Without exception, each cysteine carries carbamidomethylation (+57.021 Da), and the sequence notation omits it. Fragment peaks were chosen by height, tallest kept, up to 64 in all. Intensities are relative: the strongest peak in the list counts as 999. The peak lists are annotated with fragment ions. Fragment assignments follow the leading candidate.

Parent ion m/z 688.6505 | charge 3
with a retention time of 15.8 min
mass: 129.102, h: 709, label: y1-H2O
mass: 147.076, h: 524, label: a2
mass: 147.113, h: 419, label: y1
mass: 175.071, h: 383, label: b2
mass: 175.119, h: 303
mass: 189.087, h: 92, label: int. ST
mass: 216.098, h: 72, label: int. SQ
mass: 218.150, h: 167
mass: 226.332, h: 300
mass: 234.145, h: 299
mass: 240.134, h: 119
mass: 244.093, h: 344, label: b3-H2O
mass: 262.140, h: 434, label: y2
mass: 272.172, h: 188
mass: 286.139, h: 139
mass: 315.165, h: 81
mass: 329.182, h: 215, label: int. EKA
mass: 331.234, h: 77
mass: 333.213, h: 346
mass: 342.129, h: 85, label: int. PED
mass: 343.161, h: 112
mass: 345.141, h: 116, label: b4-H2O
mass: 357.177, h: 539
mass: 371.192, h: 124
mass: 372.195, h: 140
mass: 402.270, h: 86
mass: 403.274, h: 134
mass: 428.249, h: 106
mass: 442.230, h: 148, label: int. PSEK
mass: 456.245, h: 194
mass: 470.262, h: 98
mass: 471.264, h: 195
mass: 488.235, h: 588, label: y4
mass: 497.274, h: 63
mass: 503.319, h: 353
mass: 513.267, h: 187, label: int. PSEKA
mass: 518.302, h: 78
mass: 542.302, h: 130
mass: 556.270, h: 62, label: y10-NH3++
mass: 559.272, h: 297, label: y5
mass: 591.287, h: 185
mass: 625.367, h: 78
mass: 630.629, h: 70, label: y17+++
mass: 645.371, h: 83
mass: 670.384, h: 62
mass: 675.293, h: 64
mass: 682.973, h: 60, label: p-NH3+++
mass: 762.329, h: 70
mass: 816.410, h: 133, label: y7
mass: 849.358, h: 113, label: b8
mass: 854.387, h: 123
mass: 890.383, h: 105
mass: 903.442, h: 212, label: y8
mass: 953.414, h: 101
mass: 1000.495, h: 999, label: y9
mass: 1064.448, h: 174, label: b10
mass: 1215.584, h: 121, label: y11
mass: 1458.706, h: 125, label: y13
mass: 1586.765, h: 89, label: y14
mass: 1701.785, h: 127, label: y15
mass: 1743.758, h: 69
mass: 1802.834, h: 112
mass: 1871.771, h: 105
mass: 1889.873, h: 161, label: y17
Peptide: SSSTDQKDSQPSEKAPEDK (secure, 99%)
Molecular formula: C82H134N24O38; Protein: Neurofilament heavy polypeptide (Nefh, P16884); Residues: 1048-1066; Protein's organism: Rattus norvegicus; Residues whose order the peaks leave open: S3-T4, K7-D8, S9-Q10, E13-K14, P16-E17

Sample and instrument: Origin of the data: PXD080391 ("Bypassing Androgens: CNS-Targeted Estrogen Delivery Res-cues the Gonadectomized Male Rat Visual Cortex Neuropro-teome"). Species of origin: Rattus norvegicus. Experimental condition: strain: Brown Norway; material: visual cortex; treatment: orchiectomy. Proteolytic enzyme: trypsin. MS used: Orbitrap Exploris 480.